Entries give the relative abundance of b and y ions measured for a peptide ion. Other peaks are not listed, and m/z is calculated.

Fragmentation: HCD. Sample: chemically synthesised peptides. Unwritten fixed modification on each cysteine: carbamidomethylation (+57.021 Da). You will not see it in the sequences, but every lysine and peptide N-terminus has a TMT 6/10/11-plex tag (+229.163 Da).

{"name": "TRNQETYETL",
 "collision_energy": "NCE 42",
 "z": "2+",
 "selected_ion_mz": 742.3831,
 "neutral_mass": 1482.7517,
 "peakList": [[132.102, 430, "y1"], [233.150, 629, "y2"], [331.218, 110, "b1"], [429.735, 999, "b5^2+"], [480.259, 979, "b6^2+"], [487.319, 130, "b2"], [561.791, 589, "b7^2+"], [601.362, 250, "b3"], [626.303, 799, "y5"], [676.836, 100, "b9^2+"], [729.421, 80, "b4"], [858.463, 260, "b5"], [959.511, 270, "b6"], [1122.574, 100, "b7"], [1153.548, 30, "y9"], [1251.617, 110, "b8"]]}

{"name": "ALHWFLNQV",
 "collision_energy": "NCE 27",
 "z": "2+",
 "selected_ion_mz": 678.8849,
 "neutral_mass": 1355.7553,
 "peakList": [[246.145, 170, "y2"], [360.188, 190, "y3"], [369.218, 250, "b4^2+"], [414.291, 120, "b2"], [442.753, 430, "b5^2+"], [473.272, 80, "y4"], [499.295, 360, "b6^2+"], [551.350, 420, "b3"], [556.316, 669, "b7^2+"], [620.340, 999, "y5"], [737.430, 280, "b4"], [806.420, 50, "y6"], [884.498, 300, "b5"], [997.582, 290, "b6"], [1111.625, 160, "b7"]]}

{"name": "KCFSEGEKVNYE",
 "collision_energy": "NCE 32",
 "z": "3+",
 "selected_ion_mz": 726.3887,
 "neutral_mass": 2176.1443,
 "peakList": [[148.060, 53, "y1"], [294.218, 133, "b1^2+"], [311.124, 186, "y2"], [374.233, 147, "b2^2+"], [447.767, 266, "b3^2+"], [491.283, 253, "b4^2+"], [555.805, 586, "b5^2+"], [584.315, 200, "b6^2+"], [587.428, 107, "b1"], [648.837, 293, "b7^2+"], [827.466, 200, "b8^2+"], [877.000, 107, "b9^2+"], [881.493, 147, "y5"], [934.021, 120, "b10^2+"], [1010.536, 999, "y6"], [1067.557, 293, "y7"], [1110.602, 107, "b5"], [1196.600, 80, "y8"], [1283.632, 120, "y9"], [1296.666, 67, "b7"]]}

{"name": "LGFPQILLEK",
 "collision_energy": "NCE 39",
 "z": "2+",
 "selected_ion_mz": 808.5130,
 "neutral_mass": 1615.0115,
 "peakList": [[343.254, 440, "b1"], [376.276, 579, "y1"], [400.276, 819, "b2"], [505.318, 390, "y2"], [535.345, 30, "y7^2+"], [547.344, 999, "b3"], [618.402, 390, "y3"], [644.397, 30, "b4"], [731.486, 390, "y4"], [772.456, 360, "b5"], [844.570, 170, "y5"], [885.540, 240, "b6"], [972.629, 60, "y6"], [998.624, 200, "b7"], [1069.682, 619, "y7"], [1111.708, 100, "b8"], [1216.750, 40, "y8"], [1240.750, 80, "b9"], [1273.772, 140, "y9"]]}

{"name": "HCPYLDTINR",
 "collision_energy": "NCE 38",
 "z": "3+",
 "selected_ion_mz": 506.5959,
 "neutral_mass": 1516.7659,
 "peakList": [[175.119, 440, "y1"], [184.118, 50, "b1^2+"], [264.134, 430, "b2^2+"], [289.162, 90, "y2"], [312.660, 110, "b3^2+"], [367.229, 669, "b1"], [394.192, 70, "b4^2+"], [402.246, 90, "y3"], [503.294, 639, "y4"], [508.247, 20, "b6^2+"], [527.260, 999, "b2"], [618.321, 609, "y5"], [624.313, 40, "b3"], [731.405, 500, "y6"], [787.376, 100, "b4"], [894.468, 190, "y7"], [991.521, 80, "y8"]]}

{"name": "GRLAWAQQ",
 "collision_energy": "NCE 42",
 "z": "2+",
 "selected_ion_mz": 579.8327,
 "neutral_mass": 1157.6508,
 "peakList": [[147.076, 838, "y1"], [275.135, 161, "y2"], [287.192, 129, "b1"], [314.211, 451, "b4^2+"], [407.250, 709, "b5^2+"], [442.769, 838, "b6^2+"], [506.798, 999, "b7^2+"], [556.377, 129, "b3"], [627.414, 516, "b4"], [813.493, 548, "b5"], [884.530, 548, "b6"], [1012.589, 161, "b7"]]}

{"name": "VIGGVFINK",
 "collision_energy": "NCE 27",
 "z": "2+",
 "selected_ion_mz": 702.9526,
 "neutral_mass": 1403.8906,
 "peakList": [[329.239, 999, "b1"], [376.276, 210, "y1"], [442.323, 549, "b2"], [490.319, 240, "y2"], [499.344, 110, "b3"], [538.837, 40, "y8^2+"], [556.366, 90, "b4"], [603.403, 130, "y3"], [655.434, 200, "b5"], [750.471, 170, "y4"], [802.502, 70, "b6"], [849.540, 20, "y5"], [906.561, 60, "y6"], [915.586, 60, "b7"], [963.582, 200, "y7"], [1076.667, 260, "y8"]]}

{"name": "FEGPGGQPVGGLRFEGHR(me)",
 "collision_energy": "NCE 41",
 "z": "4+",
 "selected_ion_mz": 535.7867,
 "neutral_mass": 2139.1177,
 "peakList": [[189.135, 350, "y1"], [326.194, 10, "y2"], [377.239, 180, "b1"], [383.215, 100, "y3"], [413.563, 10, "y11^3+"], [493.270, 30, "y8^2+"], [506.281, 310, "b2"], [512.258, 30, "y4"], [521.781, 410, "y9^2+"], [563.303, 999, "b3"], [571.315, 280, "y10^2+"], [619.841, 739, "y11^2+"], [659.326, 70, "y5"], [683.871, 10, "y12^2+"], [712.381, 20, "y13^2+"], [717.377, 250, "b5"], [740.892, 30, "y14^2+"], [774.398, 180, "b6"], [902.457, 70, "b7"]]}

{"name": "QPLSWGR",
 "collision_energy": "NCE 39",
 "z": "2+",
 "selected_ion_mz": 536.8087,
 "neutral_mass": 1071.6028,
 "peakList": [[175.119, 490, "y1"], [232.140, 70, "y2"], [358.229, 999, "b1"], [418.220, 80, "y3"], [455.282, 100, "b2"], [505.252, 150, "y4"], [568.366, 220, "b3"], [618.336, 60, "y5"], [655.398, 310, "b4"], [715.389, 709, "y6"], [841.477, 20, "b5"]]}

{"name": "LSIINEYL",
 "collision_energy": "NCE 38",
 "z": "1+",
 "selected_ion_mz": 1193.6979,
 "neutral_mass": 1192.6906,
 "peakList": [[295.165, 10, "y2"], [343.254, 340, "b1"], [430.286, 999, "b2"], [543.370, 529, "b3"], [656.454, 210, "b4"], [770.497, 200, "b5"], [899.540, 120, "b6"], [1062.603, 20, "b7"]]}

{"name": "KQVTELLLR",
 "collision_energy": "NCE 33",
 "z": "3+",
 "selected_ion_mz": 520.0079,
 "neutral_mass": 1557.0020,
 "peakList": [[175.119, 579, "y1"], [288.203, 20, "y2"], [294.218, 160, "b1^2+"], [358.247, 230, "b2^2+"], [401.287, 30, "y3"], [407.781, 210, "b3^2+"], [458.305, 80, "b4^2+"], [522.826, 799, "b5^2+"], [579.368, 999, "b6^2+"], [587.428, 20, "b1"], [635.910, 849, "b7^2+"], [643.414, 50, "y5"], [692.452, 220, "b8^2+"], [744.461, 170, "y6"], [843.530, 60, "y7"], [971.588, 70, "y8"], [1044.645, 10, "b5"], [1157.729, 20, "b6"]]}

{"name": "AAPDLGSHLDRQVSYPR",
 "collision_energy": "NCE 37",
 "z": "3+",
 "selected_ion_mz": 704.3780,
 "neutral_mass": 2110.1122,
 "peakList": [[175.119, 549, "y1"], [272.172, 360, "y2"], [301.207, 889, "b1"], [372.244, 719, "b2"], [375.201, 30, "y6^2+"], [435.235, 120, "y3"], [453.251, 230, "y7^2+"], [469.297, 40, "b3"], [489.764, 90, "b8^2+"], [522.267, 220, "y4"], [546.306, 30, "b9^2+"], [567.307, 40, "y9^2+"], [584.324, 999, "b4"], [603.819, 30, "b10^2+"], [621.336, 160, "y5"], [635.836, 30, "y10^2+"], [679.352, 40, "y11^2+"], [681.870, 60, "b11^2+"], [697.408, 100, "b5"], [707.863, 30, "y12^2+"], [745.899, 40, "b12^2+"], [749.394, 270, "y6"], [754.430, 250, "b6"], [764.405, 240, "y13^2+"], [841.462, 270, "b7"], [870.445, 30, "y15^2+"], [905.495, 80, "y7"], [905.963, 30, "y16^2+"], [978.521, 190, "b8"], [1206.632, 60, "b10"]]}

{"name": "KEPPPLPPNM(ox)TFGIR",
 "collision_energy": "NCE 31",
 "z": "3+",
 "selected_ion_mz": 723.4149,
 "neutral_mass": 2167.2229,
 "peakList": [[175.119, 42, "y1"], [294.218, 32, "b1^2+"], [358.739, 536, "b2^2+"], [407.265, 400, "b3^2+"], [455.792, 400, "b4^2+"], [476.239, 63, "y8^2+"], [492.293, 21, "y4"], [504.318, 126, "b5^2+"], [524.766, 831, "y9^2+"], [560.860, 999, "b6^2+"], [587.428, 74, "b1"], [593.341, 21, "y5"], [609.387, 63, "b7^2+"], [678.361, 95, "y12^2+"], [714.934, 11, "b9^2+"], [716.471, 347, "b2"], [726.887, 116, "y13^2+"], [791.408, 11, "y14^2+"], [813.523, 42, "b3"], [854.419, 21, "y7"], [951.472, 168, "y8"], [997.563, 11, "b14^2+"], [1048.524, 484, "y9"], [1120.713, 431, "b6"], [1161.609, 32, "y10"], [1258.661, 105, "y11"], [1355.714, 32, "y12"], [1452.767, 84, "y13"]]}

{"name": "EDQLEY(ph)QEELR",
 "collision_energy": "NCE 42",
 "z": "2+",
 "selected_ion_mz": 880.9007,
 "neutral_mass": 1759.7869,
 "peakList": [[175.119, 849, "y1"], [288.203, 759, "y2"], [359.213, 340, "b1"], [417.246, 250, "y3"], [474.240, 999, "b2"], [546.288, 70, "y4"], [602.298, 500, "b3"], [674.347, 50, "y5"], [715.382, 260, "b4"], [844.425, 430, "b5"], [917.376, 70, "y6"], [1046.419, 30, "y7"], [1087.455, 80, "b6"], [1159.503, 30, "y8"], [1215.513, 30, "b7"], [1287.562, 20, "y9"], [1344.556, 20, "b8"], [1402.589, 20, "y10"], [1473.598, 10, "b9"], [1586.682, 20, "b10"]]}